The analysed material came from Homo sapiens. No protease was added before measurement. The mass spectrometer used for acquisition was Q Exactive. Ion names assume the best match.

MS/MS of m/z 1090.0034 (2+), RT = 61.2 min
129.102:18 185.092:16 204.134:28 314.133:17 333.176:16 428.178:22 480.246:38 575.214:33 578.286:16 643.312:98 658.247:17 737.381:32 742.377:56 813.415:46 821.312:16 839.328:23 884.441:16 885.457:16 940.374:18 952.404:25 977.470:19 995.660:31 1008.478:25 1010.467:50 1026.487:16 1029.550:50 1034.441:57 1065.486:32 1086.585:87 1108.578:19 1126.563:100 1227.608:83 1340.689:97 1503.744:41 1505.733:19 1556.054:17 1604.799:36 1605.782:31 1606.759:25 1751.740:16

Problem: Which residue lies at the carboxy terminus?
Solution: Glycine (G).

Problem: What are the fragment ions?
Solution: a_2 (185.09); y_2 (204.13); b_3 (314.13); y_3 (333.18); b_4 (428.18); y_4 (480.25); b_5 (575.21); y_5 (643.31); b_6-H2O (658.25); y_6 (742.38); y_7 (813.42); b_7-H2O (821.31); b_7 (839.33); y_8 (884.44); b_8 (952.40); y_10 (1126.56); y_11 (1227.61); y_12 (1340.69); y_13 (1503.74); y_14 (1604.80)

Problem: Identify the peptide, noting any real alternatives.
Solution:
1. DPTNM[Oxidation]TYITNQAAVYFEKG - 99%

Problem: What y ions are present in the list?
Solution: y2, y3, y4, y5, y6, y7, y8, y10, y11, y12, y13 and y14.

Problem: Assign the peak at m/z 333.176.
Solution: The identity of the m/z 333.176 peak is y_3: the last 3 residues (EKG), charge 1+.

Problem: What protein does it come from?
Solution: Stress-induced-phosphoprotein 1 (STIP1, P31948), residues 255 to 273.

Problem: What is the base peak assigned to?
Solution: m/z 1126.563 = y_10; the last 10 residues (NQAAVYFEKG), charge 1+.